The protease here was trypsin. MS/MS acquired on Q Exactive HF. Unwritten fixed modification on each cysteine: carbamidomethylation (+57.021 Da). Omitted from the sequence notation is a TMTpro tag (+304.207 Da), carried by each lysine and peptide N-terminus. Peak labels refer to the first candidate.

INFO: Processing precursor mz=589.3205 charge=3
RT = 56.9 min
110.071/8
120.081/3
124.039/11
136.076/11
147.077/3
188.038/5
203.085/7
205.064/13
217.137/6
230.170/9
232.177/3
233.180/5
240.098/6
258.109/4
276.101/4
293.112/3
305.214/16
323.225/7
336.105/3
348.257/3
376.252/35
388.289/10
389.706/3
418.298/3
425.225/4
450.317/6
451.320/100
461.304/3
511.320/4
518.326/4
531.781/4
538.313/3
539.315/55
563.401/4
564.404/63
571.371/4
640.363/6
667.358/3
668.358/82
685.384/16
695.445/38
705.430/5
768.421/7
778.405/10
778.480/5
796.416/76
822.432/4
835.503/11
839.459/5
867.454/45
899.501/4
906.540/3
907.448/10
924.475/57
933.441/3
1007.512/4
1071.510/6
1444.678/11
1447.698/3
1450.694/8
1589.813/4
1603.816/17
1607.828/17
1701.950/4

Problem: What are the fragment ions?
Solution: 451.320 (y1), 564.404 (y2), 695.445 (y3), 899.501 (y5), 376.252 (b1), 539.315 (b2), 668.358 (b3), 796.416 (b4), 867.454 (b5), 924.475 (b6), 1071.510 (b7), 778.480 (y4-CH4SO), 835.503 (y5-CH4SO), 906.540 (y6-CH4SO), 778.405 (b4-H2O), 907.448 (b6-NH3), 1007.512 (b7-CH4SO), 348.257 (a1), 511.320 (a2), 640.363 (a3), 768.421 (a4), 839.459 (a5), 205.064 (internal GM[+15.9949]), 240.098 (internal EQ-H2O), 258.109 (internal EQ), 276.101 (internal AGM[+15.9949]), 293.112 (internal YE), 336.105 (internal GM[+15.9949]M), 136.076 (Y immonium), 305.214 (tag ion)

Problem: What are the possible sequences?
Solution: AYEQAGM[+15.9949]MLK (secure, 99%)

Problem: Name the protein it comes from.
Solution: Gamma-soluble NSF attachment protein (Napg, A6IXL2), residues 77 to 86 (not unique: other genes encoding it, 1).

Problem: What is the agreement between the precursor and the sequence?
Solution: The theoretical m/z is 589.3206, which gives an error of -0.2 ppm.